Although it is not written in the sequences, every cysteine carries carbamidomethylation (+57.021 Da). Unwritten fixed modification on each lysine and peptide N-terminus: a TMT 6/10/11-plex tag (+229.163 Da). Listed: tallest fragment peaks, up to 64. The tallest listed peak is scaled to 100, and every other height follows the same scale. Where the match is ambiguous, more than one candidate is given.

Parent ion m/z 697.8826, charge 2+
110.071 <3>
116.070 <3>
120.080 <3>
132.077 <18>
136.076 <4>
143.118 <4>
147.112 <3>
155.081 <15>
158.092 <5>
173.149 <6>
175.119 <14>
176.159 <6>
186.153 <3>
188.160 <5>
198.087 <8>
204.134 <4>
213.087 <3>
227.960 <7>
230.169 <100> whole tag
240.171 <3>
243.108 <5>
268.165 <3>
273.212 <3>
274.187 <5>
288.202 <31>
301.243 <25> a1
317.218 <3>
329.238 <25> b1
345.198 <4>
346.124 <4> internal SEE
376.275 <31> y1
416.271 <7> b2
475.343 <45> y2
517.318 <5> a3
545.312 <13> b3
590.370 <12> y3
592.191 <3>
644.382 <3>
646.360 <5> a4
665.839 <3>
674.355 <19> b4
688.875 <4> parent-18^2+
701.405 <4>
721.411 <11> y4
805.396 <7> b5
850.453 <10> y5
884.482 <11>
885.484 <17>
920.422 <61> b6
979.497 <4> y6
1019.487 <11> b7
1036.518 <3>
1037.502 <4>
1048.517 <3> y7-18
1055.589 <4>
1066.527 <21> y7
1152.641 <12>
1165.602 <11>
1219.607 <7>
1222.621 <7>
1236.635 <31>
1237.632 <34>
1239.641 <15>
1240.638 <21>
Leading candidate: VSEEMDVK - 0.99
Molecular formula: C54[13C]8H105N11[15N]2O20S | Share of listed intensity explained: 54% | Bonds covered: 7 of 7 | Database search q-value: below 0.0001 | Source protein: ATP-dependent RNA helicase DHX15 homolog (Dhx15, Q7K3M5) | Organism: Drosophila melanogaster | Order taken from the database: none

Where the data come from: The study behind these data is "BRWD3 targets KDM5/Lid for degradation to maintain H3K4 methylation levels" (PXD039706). The biological source of the sample is Drosophila melanogaster. Recorded for this sample: material: embryos; time: 18-24 h after egg laying; extract: anti-HA immunoprecipitation; mixed conditions: BRWD3-HA IP and Oregon-R control IP, 3 replicates each. Proteins were subjected to digestion with trypsin. MS instrument: Orbitrap Fusion | fragmentation: HCD.